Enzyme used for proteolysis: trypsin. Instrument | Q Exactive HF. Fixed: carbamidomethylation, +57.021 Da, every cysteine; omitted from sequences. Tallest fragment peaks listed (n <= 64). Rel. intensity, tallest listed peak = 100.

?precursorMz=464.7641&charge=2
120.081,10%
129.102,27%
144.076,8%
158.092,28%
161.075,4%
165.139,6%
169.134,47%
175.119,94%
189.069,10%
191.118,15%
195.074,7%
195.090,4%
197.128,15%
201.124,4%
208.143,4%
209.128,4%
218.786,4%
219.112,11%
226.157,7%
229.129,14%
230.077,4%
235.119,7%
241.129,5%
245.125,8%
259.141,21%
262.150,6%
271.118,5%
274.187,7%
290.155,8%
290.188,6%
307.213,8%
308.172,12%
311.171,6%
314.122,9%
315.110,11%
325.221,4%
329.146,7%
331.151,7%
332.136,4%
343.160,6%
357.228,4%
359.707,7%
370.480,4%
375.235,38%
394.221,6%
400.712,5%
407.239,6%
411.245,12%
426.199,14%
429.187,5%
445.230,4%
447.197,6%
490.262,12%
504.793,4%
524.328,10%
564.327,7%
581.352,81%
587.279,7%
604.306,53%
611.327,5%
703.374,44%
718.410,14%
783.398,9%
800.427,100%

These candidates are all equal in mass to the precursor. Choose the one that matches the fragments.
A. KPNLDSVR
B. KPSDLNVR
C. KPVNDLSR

C fits best. For the b and y ions, the match counts are 6 for A, 6 for B and 10 for C.

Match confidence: 99%
What each peak is:
- 158.092: y1-NH3
- 169.134: internal PV-CO
- 175.119: y1
- 197.128: internal PV
- 201.124: internal LS
- 208.143: b2-H2O
- 209.128: b2-NH3
- 226.157: b2
- 230.077: internal ND
- 245.125: y2-NH3
- 262.150: y2
- 307.213: b3-H2O
- 311.171: internal PVN
- 325.221: b3
- 329.146: internal VND
- 343.160: internal NDL
- 357.228: y3-H2O
- 375.235: y3
- 400.712: y7++
- 426.199: internal PVND
- 490.262: y4
- 587.279: y5-NH3
- 604.306: y5
- 703.374: y6
- 783.398: y7-NH3
- 800.427: y7